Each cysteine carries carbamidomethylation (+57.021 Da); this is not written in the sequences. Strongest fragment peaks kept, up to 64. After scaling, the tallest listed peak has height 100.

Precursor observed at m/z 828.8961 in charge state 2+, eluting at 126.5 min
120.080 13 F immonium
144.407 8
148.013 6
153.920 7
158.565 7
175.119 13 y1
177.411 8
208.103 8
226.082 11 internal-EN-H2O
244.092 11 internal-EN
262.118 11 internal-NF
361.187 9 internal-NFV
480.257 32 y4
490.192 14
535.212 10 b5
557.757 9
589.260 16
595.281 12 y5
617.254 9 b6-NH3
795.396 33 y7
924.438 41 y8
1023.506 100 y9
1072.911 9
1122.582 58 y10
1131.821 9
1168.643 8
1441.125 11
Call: GSENFVVESLDASFR, secure
Calculated mass: 1655.7791 Da
Matched intensity: 75%
Backbone bonds with an ion: 7 of 14
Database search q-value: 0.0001
Protein match: Translocon-associated protein subunit alpha (SSR1, A0A671XB01)
Organism: Sparus aurata

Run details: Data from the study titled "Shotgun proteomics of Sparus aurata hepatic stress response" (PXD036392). The sample derives from Sparus aurata. Label-free shotgun proteomics of gilthead seabream liver to characterise the hepatic stress response. Three separate trials (overcrowding, repeated net handling with air exposure, and hypoxia) each compared a control group with a challenged group in triplicate tanks, with two fish sampled per tank. Experimental condition: material: liver; trial: overcrowding; time: 54 days. Enzymatic digestion was performed using trypsin. The spectra were recorded on Q Exactive.